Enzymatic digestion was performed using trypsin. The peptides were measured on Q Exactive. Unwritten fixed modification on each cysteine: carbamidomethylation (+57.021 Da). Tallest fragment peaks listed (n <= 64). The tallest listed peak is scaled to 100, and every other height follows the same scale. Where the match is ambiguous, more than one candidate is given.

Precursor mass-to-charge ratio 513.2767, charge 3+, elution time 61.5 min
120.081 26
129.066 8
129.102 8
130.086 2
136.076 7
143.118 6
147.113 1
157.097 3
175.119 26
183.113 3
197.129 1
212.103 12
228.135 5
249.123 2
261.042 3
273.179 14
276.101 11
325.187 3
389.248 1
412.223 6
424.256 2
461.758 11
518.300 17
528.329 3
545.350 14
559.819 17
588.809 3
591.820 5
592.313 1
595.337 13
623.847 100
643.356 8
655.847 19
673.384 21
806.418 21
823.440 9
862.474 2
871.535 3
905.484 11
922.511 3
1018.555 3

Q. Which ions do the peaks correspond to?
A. 129.066 b2+; 129.102 internal VG-CO; 136.076 Imm-Y; 157.097 internal VG; 175.119 y1+; 228.135 b3+; 273.179 y4++; 276.101 internal GAM[Oxidation]; 412.223 y6++; 461.758 y7++; 518.300 y8++; 528.329 y4-NH3+; 545.350 y4+; 559.819 y9-CH4SO++; 591.820 y9++; 623.847 y11-CH4SO++; 643.356 y5-NH3+; 655.847 y11++; 806.418 y6-NH3+; 823.440 y6+; 905.484 y7-NH3+; 922.511 y7+

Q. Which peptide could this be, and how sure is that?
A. {"GAVGAM[Oxidation]LVYDITRR": "99%"}